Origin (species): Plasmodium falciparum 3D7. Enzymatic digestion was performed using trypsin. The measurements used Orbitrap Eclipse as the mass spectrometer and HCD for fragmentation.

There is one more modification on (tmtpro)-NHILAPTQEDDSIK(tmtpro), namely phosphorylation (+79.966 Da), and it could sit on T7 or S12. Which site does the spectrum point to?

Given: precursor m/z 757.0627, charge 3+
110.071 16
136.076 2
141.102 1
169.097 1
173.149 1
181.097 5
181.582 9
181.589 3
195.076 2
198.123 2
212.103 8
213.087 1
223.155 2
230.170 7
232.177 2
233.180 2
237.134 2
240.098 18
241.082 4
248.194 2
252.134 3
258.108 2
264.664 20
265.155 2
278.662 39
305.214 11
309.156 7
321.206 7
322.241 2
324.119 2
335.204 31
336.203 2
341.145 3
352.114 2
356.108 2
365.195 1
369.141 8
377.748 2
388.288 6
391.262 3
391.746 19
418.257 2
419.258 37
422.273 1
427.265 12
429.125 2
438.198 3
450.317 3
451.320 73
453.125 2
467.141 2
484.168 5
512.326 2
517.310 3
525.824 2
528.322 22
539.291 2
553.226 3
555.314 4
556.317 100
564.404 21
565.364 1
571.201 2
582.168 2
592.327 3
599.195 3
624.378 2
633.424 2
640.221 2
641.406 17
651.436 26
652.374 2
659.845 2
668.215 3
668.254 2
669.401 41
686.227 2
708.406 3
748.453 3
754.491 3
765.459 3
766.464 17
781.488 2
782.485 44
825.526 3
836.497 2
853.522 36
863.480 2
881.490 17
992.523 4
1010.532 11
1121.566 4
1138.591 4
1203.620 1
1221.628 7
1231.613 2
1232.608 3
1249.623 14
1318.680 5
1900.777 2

The peptide is (tmtpro)-NHILAPT(ph)QEDDSIK(tmtpro), with the modification on T7. For y3 at 651.436, y4 at 766.464 and y5 at 881.490, T7 gives a match and placement on S12 gives none.

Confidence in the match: near certain
Peak annotations:
mz,ion
110.071,H immonium
141.102,AP-28 internal
169.097,AP internal
240.098,QE-18 internal
258.108,QE internal
278.662,b2^2+
305.214,whole tag
335.204,b3^2+
391.262,a1
391.746,b4^2+
418.257,b5-18^2+
419.258,b1
427.265,b5^2+
451.320,y1
517.310,b7-98^2+
528.322,a2
539.291,b2-17
556.317,b2
564.404,y2
633.424,y3-18
641.406,a3
651.436,y3
652.374,b3-17
659.845,y9-98^2+
669.401,b3
748.453,y4-18
754.491,a4
765.459,b4-17
766.464,y4
782.485,b4
825.526,a5
836.497,b5-17
853.522,b5
863.480,y5-18
881.490,y5
992.523,y6-18
1010.532,y6
1121.566,y7-17
1138.591,y7
1221.628,y8-98
1318.680,y9-98